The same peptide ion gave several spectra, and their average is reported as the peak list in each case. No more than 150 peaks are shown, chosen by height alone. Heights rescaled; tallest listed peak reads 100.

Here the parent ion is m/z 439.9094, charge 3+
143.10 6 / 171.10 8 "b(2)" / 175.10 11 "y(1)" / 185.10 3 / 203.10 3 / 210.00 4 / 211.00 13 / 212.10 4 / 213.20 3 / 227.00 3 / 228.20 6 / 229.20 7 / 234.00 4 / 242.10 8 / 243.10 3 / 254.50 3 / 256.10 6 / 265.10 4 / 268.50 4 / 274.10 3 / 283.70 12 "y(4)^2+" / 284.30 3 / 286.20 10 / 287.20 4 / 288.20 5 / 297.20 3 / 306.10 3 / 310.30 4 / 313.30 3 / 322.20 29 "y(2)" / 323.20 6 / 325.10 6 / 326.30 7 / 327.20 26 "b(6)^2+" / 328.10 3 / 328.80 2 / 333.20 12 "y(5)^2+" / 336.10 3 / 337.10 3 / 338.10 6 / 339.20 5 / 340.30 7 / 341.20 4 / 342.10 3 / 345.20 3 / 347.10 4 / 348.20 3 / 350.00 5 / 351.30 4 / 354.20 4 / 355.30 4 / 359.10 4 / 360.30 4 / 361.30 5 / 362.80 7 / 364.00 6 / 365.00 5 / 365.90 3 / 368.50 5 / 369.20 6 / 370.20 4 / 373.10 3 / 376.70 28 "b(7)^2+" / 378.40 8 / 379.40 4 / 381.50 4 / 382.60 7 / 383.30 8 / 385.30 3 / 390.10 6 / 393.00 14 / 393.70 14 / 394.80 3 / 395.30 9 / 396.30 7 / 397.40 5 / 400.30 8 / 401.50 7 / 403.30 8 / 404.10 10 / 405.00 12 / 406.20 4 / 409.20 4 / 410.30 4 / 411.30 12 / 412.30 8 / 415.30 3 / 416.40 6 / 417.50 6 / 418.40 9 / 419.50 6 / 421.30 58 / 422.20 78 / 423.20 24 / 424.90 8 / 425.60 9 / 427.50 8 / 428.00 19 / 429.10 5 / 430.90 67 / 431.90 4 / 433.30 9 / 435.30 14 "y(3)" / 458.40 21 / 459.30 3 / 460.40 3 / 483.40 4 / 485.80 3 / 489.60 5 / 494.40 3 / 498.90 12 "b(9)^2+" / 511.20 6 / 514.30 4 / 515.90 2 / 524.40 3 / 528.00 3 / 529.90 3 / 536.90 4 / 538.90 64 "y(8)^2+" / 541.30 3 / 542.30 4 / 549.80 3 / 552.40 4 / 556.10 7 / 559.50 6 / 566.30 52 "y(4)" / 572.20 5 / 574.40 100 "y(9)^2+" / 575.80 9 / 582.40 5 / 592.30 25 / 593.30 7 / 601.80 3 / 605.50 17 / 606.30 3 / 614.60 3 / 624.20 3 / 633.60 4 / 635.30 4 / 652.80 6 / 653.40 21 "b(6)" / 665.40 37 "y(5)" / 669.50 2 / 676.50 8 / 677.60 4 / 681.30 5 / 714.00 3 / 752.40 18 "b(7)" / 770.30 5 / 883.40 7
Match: GIAPWQVMLFR, 0.99
Explained intensity: 32%
Cleavages seen: 7 of 10
Species: Rattus norvegicus

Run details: Species of origin: Rattus norvegicus. These are CID spectra. Expect fragment mass errors of up to 0.5 m/z.